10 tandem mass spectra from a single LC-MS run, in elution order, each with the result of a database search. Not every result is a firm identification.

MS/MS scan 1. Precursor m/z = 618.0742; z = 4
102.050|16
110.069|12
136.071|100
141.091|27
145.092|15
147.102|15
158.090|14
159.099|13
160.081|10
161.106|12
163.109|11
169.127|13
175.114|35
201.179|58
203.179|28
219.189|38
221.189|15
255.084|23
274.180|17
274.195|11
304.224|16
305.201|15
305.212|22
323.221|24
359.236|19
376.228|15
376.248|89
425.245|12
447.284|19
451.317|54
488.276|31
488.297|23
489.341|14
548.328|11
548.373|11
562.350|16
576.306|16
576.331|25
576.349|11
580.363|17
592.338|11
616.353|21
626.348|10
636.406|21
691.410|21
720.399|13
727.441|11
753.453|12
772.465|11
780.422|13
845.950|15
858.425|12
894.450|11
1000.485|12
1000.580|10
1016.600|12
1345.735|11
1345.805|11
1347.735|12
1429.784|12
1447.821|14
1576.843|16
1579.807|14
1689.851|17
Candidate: (itraq8)-AISNALRGEETEN(deam)YQEAIR
Match probability: 0.30
Other possibilities: something unlisted (0.70)
Fragment annotation: 376.248 [b(1)]; 488.276 [y(4)]; 305.212 [tag ion]; 616.353 [y(5)]; 359.236 [y(3)]; 489.341 [b(2)]; 158.090 [y(1)-NH3]; 1429.784 [b(11)-NH3]; 548.373 [a(3)]; 1345.735 [b(10)]

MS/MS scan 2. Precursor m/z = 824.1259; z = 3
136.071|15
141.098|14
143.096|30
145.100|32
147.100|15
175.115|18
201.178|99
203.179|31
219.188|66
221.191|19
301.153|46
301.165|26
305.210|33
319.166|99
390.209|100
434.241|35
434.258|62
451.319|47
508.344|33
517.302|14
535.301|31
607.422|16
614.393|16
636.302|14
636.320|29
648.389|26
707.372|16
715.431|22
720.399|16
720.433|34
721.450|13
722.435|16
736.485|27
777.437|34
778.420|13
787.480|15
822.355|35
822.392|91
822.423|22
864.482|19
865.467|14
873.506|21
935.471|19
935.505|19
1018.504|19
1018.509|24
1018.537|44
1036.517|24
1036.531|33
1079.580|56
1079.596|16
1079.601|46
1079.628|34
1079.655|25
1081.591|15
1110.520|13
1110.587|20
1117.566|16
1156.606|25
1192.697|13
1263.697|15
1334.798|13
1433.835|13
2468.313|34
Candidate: (itraq8)-ESDADITVAALPMDEK(itraq8)R with an M+1 precursor
Match probability: 0.99
Fragment annotation: 822.392 [b(5)]; 434.258 [b(1)]; 1079.580 [y(6)]; 1018.537 [y(16)²⁺]; 636.320 [b(3)]; 1036.517 [b(7)]; 1018.504 [b(7)-H2O]; 935.471 [b(6)]; 607.422 [y(2)]; 1117.566 [b(8)-H2O]; 1263.697 [y(8)]; 1433.835 [y(10)]; 1192.697 [y(7)]

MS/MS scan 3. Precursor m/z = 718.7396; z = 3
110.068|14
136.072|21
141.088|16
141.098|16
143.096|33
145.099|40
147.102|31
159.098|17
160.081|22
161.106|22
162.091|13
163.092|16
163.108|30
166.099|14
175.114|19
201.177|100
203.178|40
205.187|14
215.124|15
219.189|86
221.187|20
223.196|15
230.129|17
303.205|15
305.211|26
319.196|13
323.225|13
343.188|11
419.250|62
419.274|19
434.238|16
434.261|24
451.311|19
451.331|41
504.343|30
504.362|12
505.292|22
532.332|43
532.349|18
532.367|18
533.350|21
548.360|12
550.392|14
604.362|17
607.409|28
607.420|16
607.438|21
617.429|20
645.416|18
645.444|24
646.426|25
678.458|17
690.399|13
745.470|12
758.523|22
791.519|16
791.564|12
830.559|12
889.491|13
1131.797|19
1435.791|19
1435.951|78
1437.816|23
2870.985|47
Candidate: (itraq8)-EAVLN(deam)GVSLEDDK(itraq8)R
Match probability: 0.45
Other possibilities: something unlisted (0.55)
Fragment annotation: 305.211 [tag ion]; 505.292 [b(2)]; 604.362 [b(3)]; 607.420 [y(2)]; 889.491 [b(6)]

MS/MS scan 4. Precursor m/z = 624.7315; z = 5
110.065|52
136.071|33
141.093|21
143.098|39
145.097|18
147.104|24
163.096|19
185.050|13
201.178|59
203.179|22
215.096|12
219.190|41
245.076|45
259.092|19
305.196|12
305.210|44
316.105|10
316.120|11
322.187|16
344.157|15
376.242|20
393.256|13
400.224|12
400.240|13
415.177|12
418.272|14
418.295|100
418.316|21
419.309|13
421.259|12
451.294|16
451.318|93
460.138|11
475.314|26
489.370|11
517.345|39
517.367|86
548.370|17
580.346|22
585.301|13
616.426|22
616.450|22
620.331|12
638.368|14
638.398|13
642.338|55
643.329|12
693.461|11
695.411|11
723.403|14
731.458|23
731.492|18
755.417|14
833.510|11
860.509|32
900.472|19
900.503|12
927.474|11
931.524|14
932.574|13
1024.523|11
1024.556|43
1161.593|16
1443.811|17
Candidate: (itraq8)-LVVDEAVN(deam)DDNSVVALHPDTMEK(itraq8)
Match probability: 0.35
Other possibilities: (itraq8)-LVVDEAVNDDN(deam)SVVALHPDTMEK(itraq8) (0.25); (itraq8)-LVVDEAVNDDNSVVALHPDTMEK(itraq8) with an M+1 precursor (0.25)
The extra dalton could be deamidation or an isotope peak.
Fragment annotation for the first candidate: 418.295 [b(1)]; 451.318 [y(1)]; 517.367 [b(2)]; 305.210 [tag ion]; 860.509 [b(5)]; 731.458 [b(4)]; 616.426 [b(3)]; 322.187 [int ALH]; 1161.593 [y(7)]; 931.524 [b(6)]; 927.474 [y(5)]; 1024.523 [y(6)]; 489.370 [a(2)]

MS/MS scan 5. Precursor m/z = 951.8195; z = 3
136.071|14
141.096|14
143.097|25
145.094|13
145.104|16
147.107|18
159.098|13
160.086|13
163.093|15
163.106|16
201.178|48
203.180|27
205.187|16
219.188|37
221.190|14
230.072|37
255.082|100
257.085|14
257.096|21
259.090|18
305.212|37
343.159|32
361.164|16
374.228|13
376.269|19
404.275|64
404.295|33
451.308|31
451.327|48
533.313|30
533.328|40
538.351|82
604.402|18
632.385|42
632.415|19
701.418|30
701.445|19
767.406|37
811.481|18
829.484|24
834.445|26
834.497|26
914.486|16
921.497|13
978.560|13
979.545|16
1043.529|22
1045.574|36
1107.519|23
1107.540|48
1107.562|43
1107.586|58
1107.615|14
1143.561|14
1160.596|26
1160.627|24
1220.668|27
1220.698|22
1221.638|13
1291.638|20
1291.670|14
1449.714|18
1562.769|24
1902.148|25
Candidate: (itraq8)-VEVSDSGELNN(deam)LMDSEQYSK(itraq8)
Match probability: 0.45
Other possibilities: (itraq8)-VEVSDSGELN(deam)NLMDSEQYSK(itraq8) (0.40); (itraq8)-VEVSDSGELNNLMDSEQYSK(itraq8) with an M+1 precursor (0.10)
Fragment annotation for the first candidate: 538.351 [y(2)]; 404.275 [b(1)]; 451.327 [y(1)]; 1107.540 [b(8)]; 632.385 [b(3)]; 533.328 [b(2)]; 305.212 [tag ion]; 1045.574 [y(6)]; 701.418 [y(3)]; 1160.596 [y(7)]; 834.445 [b(5)]; 829.484 [y(4)]; 1562.769 [b(12)]; 1291.638 [y(8)]; 604.402 [a(3)]; 1449.714 [b(11)]; 811.481 [y(4)-H2O]; 1143.561 [y(7)-NH3]; 921.497 [b(6)]

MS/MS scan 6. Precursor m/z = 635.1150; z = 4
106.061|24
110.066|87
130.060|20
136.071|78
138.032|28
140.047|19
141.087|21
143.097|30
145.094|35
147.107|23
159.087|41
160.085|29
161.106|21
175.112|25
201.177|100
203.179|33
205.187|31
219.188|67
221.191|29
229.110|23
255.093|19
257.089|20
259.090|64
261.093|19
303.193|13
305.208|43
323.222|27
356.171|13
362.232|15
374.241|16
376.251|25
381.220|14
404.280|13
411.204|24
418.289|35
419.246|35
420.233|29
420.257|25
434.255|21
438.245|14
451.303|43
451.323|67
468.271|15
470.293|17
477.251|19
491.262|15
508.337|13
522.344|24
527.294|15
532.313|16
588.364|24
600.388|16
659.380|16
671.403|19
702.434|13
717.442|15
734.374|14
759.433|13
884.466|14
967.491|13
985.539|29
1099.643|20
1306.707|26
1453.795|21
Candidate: unassigned

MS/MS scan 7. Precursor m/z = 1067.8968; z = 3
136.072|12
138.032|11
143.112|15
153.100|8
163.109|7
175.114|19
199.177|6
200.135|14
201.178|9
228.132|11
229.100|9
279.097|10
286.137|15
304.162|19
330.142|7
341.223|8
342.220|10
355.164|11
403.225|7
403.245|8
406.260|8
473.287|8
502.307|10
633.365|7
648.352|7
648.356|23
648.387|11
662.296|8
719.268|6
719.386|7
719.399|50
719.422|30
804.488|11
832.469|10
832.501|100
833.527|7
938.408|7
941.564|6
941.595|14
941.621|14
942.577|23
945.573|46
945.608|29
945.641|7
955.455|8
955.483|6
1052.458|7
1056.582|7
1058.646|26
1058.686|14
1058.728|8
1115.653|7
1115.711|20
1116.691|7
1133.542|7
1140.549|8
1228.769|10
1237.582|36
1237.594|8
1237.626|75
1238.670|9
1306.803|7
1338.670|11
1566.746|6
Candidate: (itraq8)-TNQALIIGIYDELM(ox)TPGQC(cam)NMIVER with an M+2 precursor
Match probability: 0.35
Other possibilities: (itraq8)-TNQALIIGIYDELMTP(ox)GQC(cam)NMIVER with an M+2 precursor (0.30); (itraq8)-TNQALIIGIYDELMTPGQC(cam)NM(ox)IVER with an M+2 precursor (0.15); something unlisted (0.20)
The fragments leave the site open.
Fragment annotation for the first candidate: 719.399 [b(4)]; 945.573 [b(6)]; 1058.646 [b(7)]; 648.356 [b(3)]; 304.162 [y(2)]; 804.488 [a(5)]; 832.469 [b(5)]; 1228.769 [b(9)]; 406.260 [b(1)]; 1115.653 [b(8)]; 403.225 [y(3)]

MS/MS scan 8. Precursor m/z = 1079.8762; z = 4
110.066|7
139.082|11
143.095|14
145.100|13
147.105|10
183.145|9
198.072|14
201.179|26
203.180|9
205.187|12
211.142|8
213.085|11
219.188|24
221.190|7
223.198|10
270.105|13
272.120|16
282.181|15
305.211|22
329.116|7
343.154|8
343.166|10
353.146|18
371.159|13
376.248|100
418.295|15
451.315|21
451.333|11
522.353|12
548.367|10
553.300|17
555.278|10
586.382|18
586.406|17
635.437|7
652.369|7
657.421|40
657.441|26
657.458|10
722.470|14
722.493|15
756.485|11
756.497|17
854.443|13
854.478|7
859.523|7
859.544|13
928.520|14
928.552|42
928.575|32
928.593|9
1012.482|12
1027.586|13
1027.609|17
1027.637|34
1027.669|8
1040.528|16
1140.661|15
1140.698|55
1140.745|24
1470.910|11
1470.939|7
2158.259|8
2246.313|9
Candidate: (itraq8)-APIAVGDVIPDGTLAFLDNDNK(itraq8)PQSVSIHSLAK(itraq8) with an M+1 precursor
Match probability: 0.50
Other possibilities: (itraq8)-APIAVGDVIPDGTLAFLDN(deam)DNK(itraq8)PQSVSIHSLAK(itraq8) (0.15); (itraq8)-APIAVGDVIPDGTLAFLDNDN(deam)K(itraq8)PQSVSIHSLAK(itraq8) (0.15); something unlisted (0.20)
Fragment annotation for the first candidate: 376.248 [b(1)]; 1140.698 [b(9)]; 928.552 [b(7)]; 657.421 [b(4)]; 305.211 [tag ion]; 451.315 [y(1)]; 586.382 [b(3)]; 553.300 [int PIAVGD]; 1027.609 [b(8)]; 756.497 [b(5)]; 282.181 [int PIA]; 722.470 [y(4)]; 270.105 [int PDG]; 522.353 [y(2)]; 555.278 [int PDGTLA]; 2246.313 [y(15)]; 859.523 [y(5)]; 635.437 [y(3)]

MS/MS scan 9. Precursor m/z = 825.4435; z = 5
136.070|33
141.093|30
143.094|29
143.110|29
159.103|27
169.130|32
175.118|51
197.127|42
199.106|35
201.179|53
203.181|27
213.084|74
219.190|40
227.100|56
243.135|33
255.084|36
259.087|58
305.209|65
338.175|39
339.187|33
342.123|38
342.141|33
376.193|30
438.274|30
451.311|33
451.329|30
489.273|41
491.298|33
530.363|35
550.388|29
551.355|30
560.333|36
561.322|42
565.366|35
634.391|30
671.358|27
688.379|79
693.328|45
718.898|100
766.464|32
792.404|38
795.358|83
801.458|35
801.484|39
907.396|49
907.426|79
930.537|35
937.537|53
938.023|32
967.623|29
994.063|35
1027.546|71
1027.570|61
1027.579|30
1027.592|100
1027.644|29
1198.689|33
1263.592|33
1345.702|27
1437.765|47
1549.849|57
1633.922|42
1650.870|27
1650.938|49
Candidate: (itraq8)-WADDDPK(itraq8)PVIQLPDFMGGIEFDPEIQALNSR with an M+1 precursor
Match probability: 0.85
Other possibilities: something unlisted (0.15)
Fragment annotation: 718.898 [b(7)²⁺]; 688.379 [y(6)]; 1027.546 [y(9)]; 175.118 [y(1)]; 907.396 [b(5)]; 489.273 [y(4)]; 801.458 [y(7)]; 994.063 [b(12)²⁺]; 491.298 [b(1)]; 376.193 [y(3)]; 551.355 [int PVIQL]; 967.623 [int PK(itraq8)PVIQ]; 671.358 [y(6)-NH3]

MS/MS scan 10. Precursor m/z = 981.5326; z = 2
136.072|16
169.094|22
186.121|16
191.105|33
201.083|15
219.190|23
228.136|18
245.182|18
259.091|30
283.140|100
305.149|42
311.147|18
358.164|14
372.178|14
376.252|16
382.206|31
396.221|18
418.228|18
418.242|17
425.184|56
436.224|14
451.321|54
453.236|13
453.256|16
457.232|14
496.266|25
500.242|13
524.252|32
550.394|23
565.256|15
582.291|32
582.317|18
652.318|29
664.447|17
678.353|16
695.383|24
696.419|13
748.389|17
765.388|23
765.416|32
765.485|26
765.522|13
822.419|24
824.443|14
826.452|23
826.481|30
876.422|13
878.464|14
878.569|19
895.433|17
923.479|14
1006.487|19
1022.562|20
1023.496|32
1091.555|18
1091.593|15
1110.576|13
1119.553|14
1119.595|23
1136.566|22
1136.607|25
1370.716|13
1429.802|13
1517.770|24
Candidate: FYNVQIEELPANVAELL
Match probability: 0.99
Fragment annotation: 283.140 [a(2)]; 425.184 [b(3)]; 524.252 [b(4)]; 582.291 [int PANVAE]; 1023.496 [b(8)]; 826.481 [y(8)]; 652.318 [b(5)]; 1517.770 [b(13)]; 765.388 [b(6)]; 1136.566 [b(9)]; 245.182 [y(2)]; 1119.553 [b(9)-NH3]; 372.178 [int IEE]; 876.422 [b(7)-H2O]

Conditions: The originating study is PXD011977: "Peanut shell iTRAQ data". Organism: Arachis hypogaea. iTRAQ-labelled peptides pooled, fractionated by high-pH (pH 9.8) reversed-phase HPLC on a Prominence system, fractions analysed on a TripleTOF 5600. Recorded for this sample: run type: fraction series; material: shell; extract: high-pH reversed-phase peptide fraction; itraq channels: mixed treatment conditions. The enzyme used for digestion was trypsin. Which instrument? TripleTOF 5600.